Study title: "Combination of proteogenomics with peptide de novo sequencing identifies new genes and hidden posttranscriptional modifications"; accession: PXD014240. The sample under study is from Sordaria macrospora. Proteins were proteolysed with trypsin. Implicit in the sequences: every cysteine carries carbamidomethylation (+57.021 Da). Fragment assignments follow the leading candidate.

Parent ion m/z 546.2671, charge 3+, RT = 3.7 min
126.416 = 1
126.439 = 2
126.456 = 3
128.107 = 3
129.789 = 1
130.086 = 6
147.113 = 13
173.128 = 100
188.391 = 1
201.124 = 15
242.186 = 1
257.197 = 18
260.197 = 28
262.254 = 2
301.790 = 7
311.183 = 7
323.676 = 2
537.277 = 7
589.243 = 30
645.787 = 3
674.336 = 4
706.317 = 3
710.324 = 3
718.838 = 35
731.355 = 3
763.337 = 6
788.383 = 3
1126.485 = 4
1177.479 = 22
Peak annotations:
147.113 y_1
260.197 y_2
706.317 y_6
763.337 y_7
1126.485 y_10
718.838 y_13²⁺
201.124 b_2
130.086 y_1-NH3
242.186 y_2-H2O
710.324 y_13-NH3²⁺
173.128 a_2
311.183 internal PGR
537.277 internal PGRPE
674.336 internal PGRPEH
Rank 1: TVPGRPEHGGNCDIK
Confidence: highly likely, 90%
Modified residues: only the fixed ones
Chemical formula: C67H109N23O23S
Explained intensity: 70%
Bond coverage: 6 of 14
Source protein: Formamidase (SMACR_03522, A0A8S9A2L7)
Residues: 218-232
Measured neutral mass: 1635.779 Da